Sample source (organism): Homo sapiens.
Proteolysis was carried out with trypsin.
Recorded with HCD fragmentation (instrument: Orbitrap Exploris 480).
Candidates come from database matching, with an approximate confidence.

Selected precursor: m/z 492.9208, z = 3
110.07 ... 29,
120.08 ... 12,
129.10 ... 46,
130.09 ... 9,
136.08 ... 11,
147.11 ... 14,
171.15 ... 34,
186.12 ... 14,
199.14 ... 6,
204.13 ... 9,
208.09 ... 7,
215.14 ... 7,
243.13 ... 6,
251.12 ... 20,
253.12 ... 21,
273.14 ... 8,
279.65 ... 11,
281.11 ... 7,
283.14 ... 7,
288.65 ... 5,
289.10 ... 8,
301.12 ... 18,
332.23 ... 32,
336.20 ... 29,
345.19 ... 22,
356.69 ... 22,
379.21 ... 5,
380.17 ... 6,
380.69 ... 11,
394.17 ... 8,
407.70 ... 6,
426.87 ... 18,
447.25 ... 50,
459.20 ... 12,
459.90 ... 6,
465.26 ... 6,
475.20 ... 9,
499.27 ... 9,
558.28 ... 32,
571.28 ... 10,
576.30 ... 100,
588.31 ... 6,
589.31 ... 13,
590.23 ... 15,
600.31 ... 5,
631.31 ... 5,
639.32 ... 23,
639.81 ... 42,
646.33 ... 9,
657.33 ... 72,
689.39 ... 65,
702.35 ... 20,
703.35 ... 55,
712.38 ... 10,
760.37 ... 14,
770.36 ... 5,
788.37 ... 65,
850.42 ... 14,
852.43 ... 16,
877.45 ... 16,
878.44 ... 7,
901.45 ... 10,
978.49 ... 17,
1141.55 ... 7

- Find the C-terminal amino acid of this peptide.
  Lysine [K].

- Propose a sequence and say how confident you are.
  VVHYTGMLEDGKK, high

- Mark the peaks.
  imm H: 110.07
y1-H2O: 129.10
y1-NH3: 130.09
imm Y: 136.08
y1: 147.11
a2: 171.15
int GK: 186.12
b2: 199.14
int LE-CO: 215.14
int LE: 243.13
y5-H2O(2+): 279.65
y5(2+): 288.65
y3: 332.23
b3: 336.20
y6(2+): 345.19
y11(3+): 426.87
y4: 447.25
int HYTG: 459.20
y12(3+): 459.90
b4: 499.27
y5-H2O: 558.28
y10(2+): 571.28
y5: 576.30
b5: 600.31
b6-H2O: 639.32
y11(2+): 639.81
b6: 657.33
y6: 689.39
a7: 760.37
b7-H2O: 770.36
b7: 788.37
b8: 901.45
y9: 978.49
y10: 1141.55